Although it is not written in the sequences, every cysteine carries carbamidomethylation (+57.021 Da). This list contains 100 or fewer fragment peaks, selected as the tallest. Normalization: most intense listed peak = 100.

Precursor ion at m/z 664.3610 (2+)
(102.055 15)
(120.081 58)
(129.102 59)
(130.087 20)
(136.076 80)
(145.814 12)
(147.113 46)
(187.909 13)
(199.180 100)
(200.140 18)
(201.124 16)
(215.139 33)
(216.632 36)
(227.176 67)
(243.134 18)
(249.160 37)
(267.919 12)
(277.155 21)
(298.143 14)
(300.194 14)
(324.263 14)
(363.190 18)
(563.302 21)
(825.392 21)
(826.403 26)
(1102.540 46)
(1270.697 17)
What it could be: {"LIYIFDSLSEK": "99%"}
PTMs: none
Molecular formula: C63H98N12O19
Error: +0.2 ppm
Intensity explained: 68%
Backbone bonds with an ion: 5 of 10
Protein match: Signal recognition particle 54 kDa protein homolog (H312_03017, A0A059EY24)
Residues: 181-191
Species: Anncaliia algerae
Observed mass: 1326.707 Da
Order not fixed by the main ion series: Y3-I4, F5-D6, S7-L8, S9-E10
Peak identities:
Imm-E 102.055
Imm-F 120.081
y1-H2O 129.102
y1-NH3 130.087
Imm-Y 136.076
y1 147.113
a2 199.180
internal-SL 201.124
b2 227.176
internal-IY-CO 249.160
internal-IY 277.155
y3 363.190
y5 563.302
y7 825.392

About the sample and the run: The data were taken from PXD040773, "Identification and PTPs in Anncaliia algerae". The sample derives from Anncaliia algerae. Sample conditions: material: purified polar tubes from germinated spores; extract: total extract: 2.5% SDS with 100 mM DTT. The protease here was trypsin. Instrument and fragmentation method: Q Exactive HF, HCD.